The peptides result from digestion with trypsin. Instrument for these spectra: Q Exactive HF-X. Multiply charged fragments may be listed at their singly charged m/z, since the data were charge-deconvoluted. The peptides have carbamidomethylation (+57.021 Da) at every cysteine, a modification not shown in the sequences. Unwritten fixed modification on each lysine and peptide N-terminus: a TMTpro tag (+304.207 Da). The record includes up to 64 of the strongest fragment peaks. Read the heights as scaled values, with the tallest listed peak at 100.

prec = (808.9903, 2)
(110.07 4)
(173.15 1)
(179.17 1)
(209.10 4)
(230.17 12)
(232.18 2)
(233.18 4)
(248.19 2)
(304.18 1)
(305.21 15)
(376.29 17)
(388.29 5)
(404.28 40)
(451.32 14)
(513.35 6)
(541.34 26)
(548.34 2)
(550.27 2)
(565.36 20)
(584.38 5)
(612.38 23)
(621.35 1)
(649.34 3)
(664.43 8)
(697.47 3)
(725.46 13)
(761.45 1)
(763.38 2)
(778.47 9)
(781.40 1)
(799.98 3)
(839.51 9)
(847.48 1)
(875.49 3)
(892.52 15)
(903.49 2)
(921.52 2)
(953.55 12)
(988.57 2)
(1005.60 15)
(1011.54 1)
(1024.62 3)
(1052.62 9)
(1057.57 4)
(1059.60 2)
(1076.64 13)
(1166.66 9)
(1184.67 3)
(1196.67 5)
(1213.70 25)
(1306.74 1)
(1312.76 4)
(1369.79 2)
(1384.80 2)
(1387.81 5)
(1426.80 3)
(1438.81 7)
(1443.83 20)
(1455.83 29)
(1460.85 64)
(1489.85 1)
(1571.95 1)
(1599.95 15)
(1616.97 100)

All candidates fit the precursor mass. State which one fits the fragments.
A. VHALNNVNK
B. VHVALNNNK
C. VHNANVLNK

Option A. b and y ions that find a matching peak: 16 for A, 8 for B and 8 for C.

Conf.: 0.99
Fragment annotation: 451.32 (y1) | 565.36 (y2) | 664.43 (y3) | 778.47 (y4) | 892.52 (y5) | 1005.60 (y6) | 1076.64 (y7) | 1213.70 (y8) | 404.28 (b1) | 541.34 (b2) | 612.38 (b3) | 725.46 (b4) | 839.51 (b5) | 953.55 (b6) | 1052.62 (b7) | 1166.66 (b8) | 548.34 (y2-NH3) | 761.45 (y4-NH3) | 875.49 (y5-NH3) | 988.57 (y6-NH3) | 1059.60 (y7-NH3) | 1196.67 (y8-NH3) | 376.29 (a1) | 513.35 (a2) | 584.38 (a3) | 697.47 (a4) | 1024.62 (a7) | 799.98 (prec-H2O²⁺) | 1616.97 (prec) | 209.10 (internal HA) | 110.07 (Imm-H) | 305.21 (tag ion)